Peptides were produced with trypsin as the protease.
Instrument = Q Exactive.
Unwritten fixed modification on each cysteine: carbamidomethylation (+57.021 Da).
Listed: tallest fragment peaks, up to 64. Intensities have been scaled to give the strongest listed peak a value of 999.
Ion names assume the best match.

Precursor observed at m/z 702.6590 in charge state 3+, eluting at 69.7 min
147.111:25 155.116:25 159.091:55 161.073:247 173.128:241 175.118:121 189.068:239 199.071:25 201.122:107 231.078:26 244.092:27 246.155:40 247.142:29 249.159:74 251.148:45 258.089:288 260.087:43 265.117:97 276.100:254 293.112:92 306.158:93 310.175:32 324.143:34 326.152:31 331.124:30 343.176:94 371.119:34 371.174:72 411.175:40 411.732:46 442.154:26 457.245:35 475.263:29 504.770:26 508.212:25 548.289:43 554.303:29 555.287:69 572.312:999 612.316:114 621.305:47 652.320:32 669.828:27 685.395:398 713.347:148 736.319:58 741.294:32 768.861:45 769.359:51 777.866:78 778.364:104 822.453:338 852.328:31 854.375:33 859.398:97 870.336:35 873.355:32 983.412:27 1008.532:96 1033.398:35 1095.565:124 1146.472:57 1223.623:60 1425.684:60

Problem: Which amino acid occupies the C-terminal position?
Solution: It is arginine (R).

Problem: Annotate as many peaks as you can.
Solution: 159.091 is immonium W, 161.073 is a2, 173.128 is SL-28 internal, 175.118 is y1, 189.068 is b2, 201.122 is SL internal, 244.092 is DGA internal, 246.155 is y2, 251.148 is HL internal, 258.089 is b3-18, 260.087 is SDG internal, 265.117 is YE-28 internal, 276.100 is b3, 293.112 is YE internal, 324.143 is WH internal, 331.124 is SDGA internal, 371.174 is b4-18, 411.175 is SWH internal, 411.732 is y7(2+), 457.245 is y4-18, 475.263 is y4, 504.770 is y8(2+), 548.289 is y9(2+), 554.303 is y5-18, 555.287 is y5-17, 572.312 is y5, 612.316 is y11(2+), 669.828 is y12(2+), 685.395 is y6, 713.347 is y13(2+), 768.861 is y14-18(2+), 769.359 is y14-17(2+), 777.866 is y14(2+), 778.364 is y14(2+) iso1, 822.453 is y7, 859.398 is y15(2+), 1008.532 is y8, 1095.565 is y9, 1223.623 is y11, 1425.684 is y13

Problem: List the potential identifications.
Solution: GMSLYESDGASWHLPTQAR, probability 0.99

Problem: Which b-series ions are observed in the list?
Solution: b2 and b3.